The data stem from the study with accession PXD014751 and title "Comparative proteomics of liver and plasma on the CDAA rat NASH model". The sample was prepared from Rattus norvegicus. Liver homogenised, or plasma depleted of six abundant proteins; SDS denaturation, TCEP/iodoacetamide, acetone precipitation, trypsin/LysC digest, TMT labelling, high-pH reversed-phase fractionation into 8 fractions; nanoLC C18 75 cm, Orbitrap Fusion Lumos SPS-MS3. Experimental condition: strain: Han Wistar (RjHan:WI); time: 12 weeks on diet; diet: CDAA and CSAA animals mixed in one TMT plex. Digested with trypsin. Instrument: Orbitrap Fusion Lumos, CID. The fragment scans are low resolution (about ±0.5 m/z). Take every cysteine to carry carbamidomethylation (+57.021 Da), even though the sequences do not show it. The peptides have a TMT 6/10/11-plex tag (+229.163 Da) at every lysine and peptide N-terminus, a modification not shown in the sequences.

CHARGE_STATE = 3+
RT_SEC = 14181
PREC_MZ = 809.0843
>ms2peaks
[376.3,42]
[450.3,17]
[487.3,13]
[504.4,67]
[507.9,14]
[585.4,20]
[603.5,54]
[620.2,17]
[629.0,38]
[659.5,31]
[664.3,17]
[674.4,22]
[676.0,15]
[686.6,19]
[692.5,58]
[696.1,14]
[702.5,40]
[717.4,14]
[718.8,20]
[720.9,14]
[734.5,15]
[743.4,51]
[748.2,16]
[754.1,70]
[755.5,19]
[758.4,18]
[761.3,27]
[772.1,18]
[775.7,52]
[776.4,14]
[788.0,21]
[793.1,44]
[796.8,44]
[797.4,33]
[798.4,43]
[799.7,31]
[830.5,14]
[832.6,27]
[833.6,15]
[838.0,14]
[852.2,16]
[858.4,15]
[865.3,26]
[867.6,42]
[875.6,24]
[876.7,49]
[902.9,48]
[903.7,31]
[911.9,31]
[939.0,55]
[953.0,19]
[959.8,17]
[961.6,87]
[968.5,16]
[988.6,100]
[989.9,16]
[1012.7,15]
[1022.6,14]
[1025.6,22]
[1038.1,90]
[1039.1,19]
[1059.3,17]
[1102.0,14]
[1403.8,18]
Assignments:
376.3  y1
487.3  y2-NH3
504.4  y2
585.4  y3-H2O or y8++
603.5  y3
629.0  b10++
674.4  y4
702.5  b11++
761.3  y5
775.7  b12++
858.4  y6-NH3
867.6  b14-H2O++
875.6  y6
876.7  b14++
902.9  b15-H2O++
911.9  b15++
961.6  b16++
1022.6  y7
1025.6  b17++
1403.8  b11
Top hit: SGSLDFFSDAFFNSAVQK (0.90)
Modified residues: only the fixed ones | Molecular formula: C106[13C]8H167N23[15N]2O33 | Calculated monoisotopic mass: 2424.2367 Da | Share of listed intensity explained: 38% | Bond coverage: 8 of 17 | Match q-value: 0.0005 | Neutral mass: 2424.231 Da | Order not fixed by the main ion series: S1-A10